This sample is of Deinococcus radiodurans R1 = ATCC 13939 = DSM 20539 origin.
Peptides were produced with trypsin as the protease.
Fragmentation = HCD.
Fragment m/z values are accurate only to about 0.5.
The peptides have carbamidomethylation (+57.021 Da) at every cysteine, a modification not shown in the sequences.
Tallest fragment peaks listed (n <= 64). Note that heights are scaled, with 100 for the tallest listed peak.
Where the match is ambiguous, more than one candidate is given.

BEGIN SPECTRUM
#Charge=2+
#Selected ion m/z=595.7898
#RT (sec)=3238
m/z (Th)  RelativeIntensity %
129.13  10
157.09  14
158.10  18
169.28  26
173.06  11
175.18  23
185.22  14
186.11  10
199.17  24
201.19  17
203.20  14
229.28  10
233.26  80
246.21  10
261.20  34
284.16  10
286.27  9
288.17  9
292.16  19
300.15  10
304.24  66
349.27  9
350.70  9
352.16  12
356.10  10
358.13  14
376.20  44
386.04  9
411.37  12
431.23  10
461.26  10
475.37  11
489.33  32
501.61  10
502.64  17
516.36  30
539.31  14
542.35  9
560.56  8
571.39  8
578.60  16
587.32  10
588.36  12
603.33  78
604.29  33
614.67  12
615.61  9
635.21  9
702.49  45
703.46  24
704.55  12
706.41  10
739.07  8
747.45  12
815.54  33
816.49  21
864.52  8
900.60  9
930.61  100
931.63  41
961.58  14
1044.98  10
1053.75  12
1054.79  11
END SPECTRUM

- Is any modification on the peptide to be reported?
  Reportable modification: yes; oxidation on M1.

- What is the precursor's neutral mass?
  (m/z − 1.00728) × 2 = 1189.565 Da.

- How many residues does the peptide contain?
  10 residues in total.

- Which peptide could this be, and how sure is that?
  M(ox)LDLVSPDER [0.99]

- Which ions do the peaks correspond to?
  y8 = 930.61, a2 = 233.26, y5 = 603.33, y2 = 304.24, y6 = 702.49, b3 = 376.20, y8 13C = 931.63, b2 = 261.20, y5 13C = 604.29, y7 = 815.54, b4 = 489.33, y4 = 516.36, y6 13C = 703.46, y1 = 175.18, y7 13C = 816.49, b3-H2O = 358.13, y1-H2O = 157.09, b5 = 588.36, a4 = 461.26, y2-H2O = 286.27

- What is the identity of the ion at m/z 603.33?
  The peak at m/z 603.33 is the ion y5, which here means the last 5 residues (SPDER), charge 1+.

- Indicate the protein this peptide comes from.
  glutaryl-CoA dehydrogenase (ETF) (DR_A0337, Q9RYH6), residues 7 to 16.

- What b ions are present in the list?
  b2, b3, b4 and b5.